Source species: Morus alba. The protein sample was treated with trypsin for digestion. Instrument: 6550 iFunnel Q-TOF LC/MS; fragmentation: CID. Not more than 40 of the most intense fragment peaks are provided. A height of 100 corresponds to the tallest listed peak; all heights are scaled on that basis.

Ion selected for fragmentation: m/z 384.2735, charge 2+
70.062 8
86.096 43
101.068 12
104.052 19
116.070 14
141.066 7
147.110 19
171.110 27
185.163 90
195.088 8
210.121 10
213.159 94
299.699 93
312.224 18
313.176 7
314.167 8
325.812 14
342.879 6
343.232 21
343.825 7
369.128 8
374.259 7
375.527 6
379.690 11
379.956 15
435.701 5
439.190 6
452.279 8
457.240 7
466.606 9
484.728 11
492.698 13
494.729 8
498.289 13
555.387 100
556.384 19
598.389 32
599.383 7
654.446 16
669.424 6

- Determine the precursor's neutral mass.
  The m/z less the proton mass (1.00728), all multiplied by 2, is 766.532 Da.

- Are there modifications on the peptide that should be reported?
  None to report.

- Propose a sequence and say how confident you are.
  {"LVVIPVK": "95%"}

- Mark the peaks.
  70.062 [immonium P]; 86.096 [immonium L/I]; 147.110 [y1]; 185.163 [a2]; 213.159 [b2]; 312.224 [b3]; 343.232 [y3]; 555.387 [y5]; 654.446 [y6]

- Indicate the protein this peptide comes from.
  glycine--tRNA ligase (L484_013137, W9RM55, Morus notabilis), residues 454 to 460.

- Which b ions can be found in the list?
  b2 and b3.